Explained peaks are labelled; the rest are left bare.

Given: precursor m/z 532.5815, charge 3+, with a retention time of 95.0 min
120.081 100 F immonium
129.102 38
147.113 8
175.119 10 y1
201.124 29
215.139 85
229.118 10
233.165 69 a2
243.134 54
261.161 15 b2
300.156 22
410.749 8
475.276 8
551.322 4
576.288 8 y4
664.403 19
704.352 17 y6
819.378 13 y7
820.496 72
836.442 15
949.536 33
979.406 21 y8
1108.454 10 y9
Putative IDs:
- FLAGVEC[+57.0215]DGATYHR: very strong, 99%
Modified residues: carbamidomethylation on C7 | Formula: C69H102N20O22S | Monoisotopic mass: 1594.7198 Da | Error: +1.8 ppm | Share of listed intensity explained: 39% | Cleavages seen: 7 of 13 | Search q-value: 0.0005 | From protein: DNA helicase-related protein (PP_3691, Q88GN0) | Protein positions: 1898-1911 | Residues the ladder does not order: F1-L2, A3-V5, G9-A10, T11-H13
Probably co-isolated: IEGVIKFEK/2 at m/z 531.81, with 147.113 y1, 243.134 b2, 300.156 b3, 551.322 y4, 664.403 y5, 820.496 y7, 949.536 y8

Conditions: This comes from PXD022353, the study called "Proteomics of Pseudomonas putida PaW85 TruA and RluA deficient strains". Organism(s): Pseudomonas putida KT2440. The proteins were cleaved with trypsin. Acquisition was done on LTQ Orbitrap XL.